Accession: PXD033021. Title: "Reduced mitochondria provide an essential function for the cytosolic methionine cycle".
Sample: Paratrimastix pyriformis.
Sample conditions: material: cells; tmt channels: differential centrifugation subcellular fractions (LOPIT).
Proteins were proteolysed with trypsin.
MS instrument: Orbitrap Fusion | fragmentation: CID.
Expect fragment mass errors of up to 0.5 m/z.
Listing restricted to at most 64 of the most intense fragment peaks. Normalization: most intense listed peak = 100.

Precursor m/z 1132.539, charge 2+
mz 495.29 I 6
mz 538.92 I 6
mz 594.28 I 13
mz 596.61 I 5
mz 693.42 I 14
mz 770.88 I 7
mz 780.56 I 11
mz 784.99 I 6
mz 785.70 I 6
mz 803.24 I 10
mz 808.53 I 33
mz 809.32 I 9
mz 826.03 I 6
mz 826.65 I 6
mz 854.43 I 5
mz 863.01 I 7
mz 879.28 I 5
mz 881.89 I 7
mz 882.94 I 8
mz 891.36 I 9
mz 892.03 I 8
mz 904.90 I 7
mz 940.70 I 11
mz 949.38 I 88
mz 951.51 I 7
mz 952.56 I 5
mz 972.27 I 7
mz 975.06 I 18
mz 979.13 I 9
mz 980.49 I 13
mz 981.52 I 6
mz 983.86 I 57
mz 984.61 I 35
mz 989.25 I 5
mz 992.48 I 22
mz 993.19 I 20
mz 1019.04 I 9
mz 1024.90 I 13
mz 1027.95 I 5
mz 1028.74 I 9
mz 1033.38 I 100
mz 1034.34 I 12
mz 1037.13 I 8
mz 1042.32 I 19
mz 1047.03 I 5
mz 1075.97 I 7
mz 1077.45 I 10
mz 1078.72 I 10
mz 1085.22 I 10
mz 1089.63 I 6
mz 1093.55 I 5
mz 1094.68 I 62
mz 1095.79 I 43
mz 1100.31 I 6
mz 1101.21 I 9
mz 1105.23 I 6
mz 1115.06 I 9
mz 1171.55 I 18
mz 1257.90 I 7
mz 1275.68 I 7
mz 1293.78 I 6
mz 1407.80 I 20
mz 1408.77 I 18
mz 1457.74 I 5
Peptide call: (tmt)-HQVVDATNPTDC(cam)TLDSVY 99%
PTMs: a TMT 6/10/11-plex tag on the N-terminus and carbamidomethylation on C12; Formula: C93[13C]4H151N24[15N]O35S; Theoretical neutral mass: 2263.0630 Da; Bond coverage: 11 of 17; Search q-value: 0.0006; Protein match: Tenascin (PAPYR_951, A0ABQ8UT77); Observed mass: 2263.063 Da; Termini: one end was not made by the enzyme
Fragment assignments:
b2: 495.29
b3: 594.28
b4: 693.42
a5: 780.56
b5: 808.53
b15++: 949.38
y8: 972.27
b7: 980.49
b7 isotope: 981.52
b16++: 992.48
b17++: 1042.32
b8-NH3: 1077.45
b8: 1094.68
b8 isotope: 1095.79
b10-NH3: 1275.68
b11: 1407.80
b11 isotope: 1408.77